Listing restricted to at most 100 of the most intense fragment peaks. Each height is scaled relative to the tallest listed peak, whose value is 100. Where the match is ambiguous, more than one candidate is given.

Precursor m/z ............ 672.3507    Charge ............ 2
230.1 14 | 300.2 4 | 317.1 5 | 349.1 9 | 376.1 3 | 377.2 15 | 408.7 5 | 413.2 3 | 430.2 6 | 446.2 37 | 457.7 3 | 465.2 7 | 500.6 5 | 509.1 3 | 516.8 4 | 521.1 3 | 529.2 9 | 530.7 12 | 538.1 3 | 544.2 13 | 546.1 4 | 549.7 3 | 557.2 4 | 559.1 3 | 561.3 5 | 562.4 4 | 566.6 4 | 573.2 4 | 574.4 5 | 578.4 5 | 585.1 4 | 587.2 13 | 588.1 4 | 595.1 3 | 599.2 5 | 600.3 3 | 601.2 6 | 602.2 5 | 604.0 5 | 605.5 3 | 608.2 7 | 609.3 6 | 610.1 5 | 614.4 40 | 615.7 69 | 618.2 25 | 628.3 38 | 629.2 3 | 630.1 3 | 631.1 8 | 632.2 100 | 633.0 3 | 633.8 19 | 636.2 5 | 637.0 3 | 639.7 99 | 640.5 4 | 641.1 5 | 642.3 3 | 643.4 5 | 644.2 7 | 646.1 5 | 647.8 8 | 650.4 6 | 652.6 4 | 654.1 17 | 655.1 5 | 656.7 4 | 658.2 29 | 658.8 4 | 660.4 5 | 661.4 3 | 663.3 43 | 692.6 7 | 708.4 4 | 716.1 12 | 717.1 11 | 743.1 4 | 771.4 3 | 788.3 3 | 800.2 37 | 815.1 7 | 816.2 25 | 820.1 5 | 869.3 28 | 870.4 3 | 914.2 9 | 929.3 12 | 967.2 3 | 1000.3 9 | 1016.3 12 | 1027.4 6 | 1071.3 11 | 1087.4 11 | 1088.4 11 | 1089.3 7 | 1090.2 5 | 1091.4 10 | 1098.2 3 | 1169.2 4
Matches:
  (tmt)-FS(ph)GDVVLAAR, 0.99
Molecular formula: C54[13C]4H96N14[15N]O19P
Mass error: +1.4 ppm
Intensity explained: 31%
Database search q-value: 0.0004
From protein: Carbonyl reductase [NADPH] 1 (Cbr1, P48758)
Residues: 29-38
Order not fixed by the main ion series: A8-R10
Peak labels: y3 (317.1), y4 (430.2), y5 (529.2), y6 (628.3), y8 (800.2), b1 (377.2), b2 (544.2), b3 (601.2), b4 (716.1), b7 (1027.4), y9-H3PO4 (869.3), b2-H3PO4 (446.2), b4-H3PO4 (618.2), b6-H3PO4 (816.2), b7-H3PO4 (929.3), b8-H3PO4 (1000.3), a1 (349.1), a3 (573.2), prec-H2O++ (663.3), y6 iso1 (629.2), y9-H3PO4 iso1 (870.4)

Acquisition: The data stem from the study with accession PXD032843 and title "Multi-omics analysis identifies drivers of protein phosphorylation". The sample was prepared from Mus musculus. Conditions of this sample: strain: Collaborative Cross strains (mixed in multiplex); material: liver; treatment: fasted 6 hours; extract: Fe-NTA phosphopeptide enrichment; multiplexed samples: male and female mice of 58 Collaborative Cross strains plus pooled reference. enzyme=trypsin. How were the ions fragmented? By CID. Fragments were measured at unit resolution, so match them within 0.5 m/z.